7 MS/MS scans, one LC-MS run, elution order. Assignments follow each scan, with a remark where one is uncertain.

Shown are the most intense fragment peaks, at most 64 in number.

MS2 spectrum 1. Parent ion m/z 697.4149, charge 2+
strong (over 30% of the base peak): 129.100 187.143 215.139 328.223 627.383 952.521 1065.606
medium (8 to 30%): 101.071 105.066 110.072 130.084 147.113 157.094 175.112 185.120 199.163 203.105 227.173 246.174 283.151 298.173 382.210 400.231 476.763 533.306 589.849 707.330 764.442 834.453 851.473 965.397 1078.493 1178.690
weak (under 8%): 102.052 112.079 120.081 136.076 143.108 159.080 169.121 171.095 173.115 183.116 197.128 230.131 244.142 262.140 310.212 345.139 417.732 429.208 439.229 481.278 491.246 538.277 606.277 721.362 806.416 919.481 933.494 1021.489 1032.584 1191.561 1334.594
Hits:
#1 TIIITSHPGQVVK picked at isotope +1, high
PTMs: none
Residues whose order the peaks leave open: T1-I2, P8-V12
Fragment annotation:
- 101.071: Q immonium
- 110.072: H immonium
- 130.084: y1-NH3+
- 147.113: y1+
- 187.143: a2+
- 197.128: b2-H2O+
- 215.139: b2+
- 227.173: int II
- 310.212: b3-H2O+
- 328.223: b3+
- 382.210: int PGQV
- 417.732: y8-NH3++
- 439.229: int ITSH
- 476.763: y9++
- 481.278: int PGQVV
- 533.306: y10++
- 589.849: y11++
- 627.383: y6+
- 764.442: y7+
- 834.453: y8-NH3+
- 851.473: y8+
- 952.521: y9+
- 1065.606: y10+
- 1178.690: y11+

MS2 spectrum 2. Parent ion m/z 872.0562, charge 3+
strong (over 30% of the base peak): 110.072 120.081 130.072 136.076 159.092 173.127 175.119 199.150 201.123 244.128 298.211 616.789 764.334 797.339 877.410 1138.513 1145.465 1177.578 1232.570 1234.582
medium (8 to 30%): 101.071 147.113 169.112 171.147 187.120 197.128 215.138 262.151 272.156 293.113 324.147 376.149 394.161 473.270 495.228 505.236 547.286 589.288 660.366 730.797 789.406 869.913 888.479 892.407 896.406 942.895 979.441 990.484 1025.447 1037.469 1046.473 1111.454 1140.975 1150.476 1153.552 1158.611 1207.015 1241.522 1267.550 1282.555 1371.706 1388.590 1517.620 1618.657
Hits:
#1 SLLTEADAGHTEFTDEVYENESR picked at isotope +1, high
PTMs: none
Organism: Gallus gallus
Residues whose order the peaks leave open: S1-L2, T4-H10, T14-D15, Y18-E19, N20-E21
Fragment annotation:
- 110.072: H immonium
- 120.081: F immonium
- 136.076: Y immonium
- 173.127: a2+
- 175.119: y1+
- 201.123: b2+
- 262.151: y2+
- 505.236: y4+
- 797.339: y6+
- 896.406: y7+
- 1025.447: y8+
- 1150.476: y20++
- 1207.015: y21++
- 1241.522: y10+
- 1388.590: y11+
- 1517.620: y12+
- 1618.657: y13+

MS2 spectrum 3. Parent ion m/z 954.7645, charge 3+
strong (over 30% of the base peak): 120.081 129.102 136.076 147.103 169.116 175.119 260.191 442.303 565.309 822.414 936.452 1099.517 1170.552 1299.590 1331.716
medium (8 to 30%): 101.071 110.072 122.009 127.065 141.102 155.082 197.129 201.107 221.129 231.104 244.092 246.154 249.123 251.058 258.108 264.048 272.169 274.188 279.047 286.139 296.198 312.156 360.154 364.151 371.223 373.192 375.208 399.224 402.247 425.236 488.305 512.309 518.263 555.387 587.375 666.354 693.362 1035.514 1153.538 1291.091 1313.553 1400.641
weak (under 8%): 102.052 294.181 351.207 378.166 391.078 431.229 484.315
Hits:
#1 EC[Methylthio]PVDRPGQVADFTEAYNEQYGAVR picked at isotope +2, high
PTMs: methylthio (MMTS) blocking on C2
Organism: Gallus gallus
Residues whose order the peaks leave open: E1-C2, P3-D12, G22-A23
Fragment annotation:
- 101.071: Q immonium
- 120.081: F immonium
- 136.076: Y immonium
- 155.082: int PG
- 175.119: y1+
- 197.129: int PV
- 221.129: int FT-CO
- 244.092: int NE
- 249.123: int FT
- 258.108: int EQ
- 274.188: y2+
- 279.047: b2+
- 286.139: int VAD
- 312.156: int PVD
- 360.154: int FTE-H2O
- 364.151: int DFT
- 378.166: int FTE
- 402.247: y4+
- 565.309: y5+
- 693.362: y6+
- 822.414: y7+
- 936.452: y8+
- 1099.517: y9+
- 1153.538: y10-NH3+
- 1170.552: y10+
- 1299.590: y11+
- 1313.553: b12+
- 1400.641: y12+

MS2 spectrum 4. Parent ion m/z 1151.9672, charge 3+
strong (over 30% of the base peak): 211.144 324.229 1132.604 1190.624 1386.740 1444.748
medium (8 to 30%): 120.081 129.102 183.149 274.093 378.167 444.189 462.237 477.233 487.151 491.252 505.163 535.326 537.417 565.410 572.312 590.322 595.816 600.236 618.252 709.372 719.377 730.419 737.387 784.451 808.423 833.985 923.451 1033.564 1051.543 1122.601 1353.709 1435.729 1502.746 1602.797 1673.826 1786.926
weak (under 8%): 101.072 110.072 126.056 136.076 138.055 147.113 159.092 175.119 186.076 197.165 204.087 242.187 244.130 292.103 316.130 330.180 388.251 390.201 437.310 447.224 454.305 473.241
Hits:
#1 KLPLLPSLTNQPHQVLASEPVPFTDLQQVSR picked at isotope +1, fairly high
PTMs: none
Organism: Gallus gallus
Residues whose order the peaks leave open: K1-L2, P3-L5, P6-Q14, S18-E19, P20-V21, P22-D25, L26-S30
Fragment annotation:
- 101.072: Q immonium
- 110.072: H immonium
- 120.081: F immonium
- 175.119: y1+
- 183.149: int LP-CO
- 211.144: int LP
- 242.187: b2+
- 324.229: int LPL
- 437.310: int LPLL
- 477.233: int FTDL
- 565.410: b5+
- 595.816: y10++
- 730.419: y6+
- 784.451: b14++
- 833.985: b15++
- 1190.624: y10+
- 1353.709: b25-NH3++
- 1386.740: y12+
- 1435.729: y26-H2O++
- 1444.748: y26++
- 1602.797: y14+
- 1673.826: y15+
- 1786.926: y16+

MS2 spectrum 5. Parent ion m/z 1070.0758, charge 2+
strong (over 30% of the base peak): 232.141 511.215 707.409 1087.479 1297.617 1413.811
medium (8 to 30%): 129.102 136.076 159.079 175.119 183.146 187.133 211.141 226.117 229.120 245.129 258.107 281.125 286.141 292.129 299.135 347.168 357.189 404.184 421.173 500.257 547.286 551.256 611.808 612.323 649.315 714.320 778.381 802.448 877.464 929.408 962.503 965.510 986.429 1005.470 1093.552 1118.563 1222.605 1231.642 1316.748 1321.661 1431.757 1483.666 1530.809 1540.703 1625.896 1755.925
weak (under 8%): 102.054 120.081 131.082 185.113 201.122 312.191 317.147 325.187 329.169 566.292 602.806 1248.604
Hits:
#1 TIPSNPDPPSAAILVVYLDR picked at isotope +1, medium
#2 TIPSN[Deamidated]PDPPSAAILVVYLDR, very low
Organism: Gallus gallus
Fragment annotation (top candidate):
- 136.076: Y immonium
- 175.119: y1+
- 281.125: int PSN-H2O
- 299.135: int PSN
- 312.191: b3+
- 511.215: int PSNPD
- 566.292: y4+
- 707.409: y13++
- 962.503: y18++
- 1316.748: y12+
- 1413.811: y13+
- 1625.896: y15+

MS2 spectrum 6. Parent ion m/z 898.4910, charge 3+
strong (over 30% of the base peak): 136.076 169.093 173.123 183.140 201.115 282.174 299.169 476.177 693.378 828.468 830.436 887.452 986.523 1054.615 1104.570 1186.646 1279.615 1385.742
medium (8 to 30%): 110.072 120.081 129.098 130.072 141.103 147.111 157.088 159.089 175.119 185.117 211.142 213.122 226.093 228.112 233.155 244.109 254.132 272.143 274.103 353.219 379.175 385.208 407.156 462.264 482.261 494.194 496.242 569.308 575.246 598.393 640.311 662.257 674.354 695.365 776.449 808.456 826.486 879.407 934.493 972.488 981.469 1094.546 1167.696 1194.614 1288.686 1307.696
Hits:
#1 QGIVDLSLPLAAEPALGTYTIHVEGK picked at isotope +1, low
Fragment annotation:
- 110.072: H immonium
- 136.076: Y immonium
- 147.111: y1+
- 299.169: b3+
- 353.219: int PLAA
- 385.208: int GIVD
- 482.261: int PLAAE
- 496.242: b5-NH3+
- 569.308: y5+
- 693.378: y13++
- 695.365: b7-H2O+
- 808.456: b8-H2O+
- 1104.570: y10+
- 1288.686: y12+
- 1307.696: b13+
- 1385.742: y13+

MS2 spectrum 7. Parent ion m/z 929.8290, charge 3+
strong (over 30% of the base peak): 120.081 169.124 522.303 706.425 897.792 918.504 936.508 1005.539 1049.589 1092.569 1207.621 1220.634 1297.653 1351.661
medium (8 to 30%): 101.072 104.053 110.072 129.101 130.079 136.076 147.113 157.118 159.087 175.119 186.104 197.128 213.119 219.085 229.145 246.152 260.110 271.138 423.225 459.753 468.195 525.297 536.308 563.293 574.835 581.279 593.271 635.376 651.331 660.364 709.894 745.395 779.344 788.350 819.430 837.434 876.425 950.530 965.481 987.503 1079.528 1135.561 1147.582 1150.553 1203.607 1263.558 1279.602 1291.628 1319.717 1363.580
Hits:
#1 VPPEVIDSVIVGNVM[Oxidation]QSSPDAIYIAR picked at isotope +2, fairly high
PTMs: oxidation on M15
Organism: Gallus gallus
Residues whose order the peaks leave open: V1-P2, P3-E4, V5-I6, D7-S8, V11-N13, V14-M15, P19-D20, A21-I24
Fragment annotation:
- 101.072: Q immonium
- 104.053: M immonium
- 136.076: Y immonium
- 175.119: y1+
- 197.128: b2+
- 246.152: y2+
- 271.138: int VGN
- 423.225: b4+
- 459.753: y8++
- 536.308: int PPEVI
- 635.376: b6+
- 651.331: int PPEVID
- 706.425: y6+
- 819.430: b8-H2O+
- 837.434: b8+
- 918.504: y8+
- 936.508: b9+
- 1005.539: y9+
- 1049.589: b10+
- 1092.569: y10+
- 1203.607: y11-NH3+
- 1220.634: y11+
- 1319.717: b13+

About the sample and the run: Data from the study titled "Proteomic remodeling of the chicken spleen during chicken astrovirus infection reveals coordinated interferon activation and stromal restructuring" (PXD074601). This sample is of Gallus gallus origin. Sample details: strain: specific-pathogen-free White Leghorn; material: spleen; time: 4 days post-infection. The proteins had been digested by trypsin. Acquisition instrument: Q Exactive.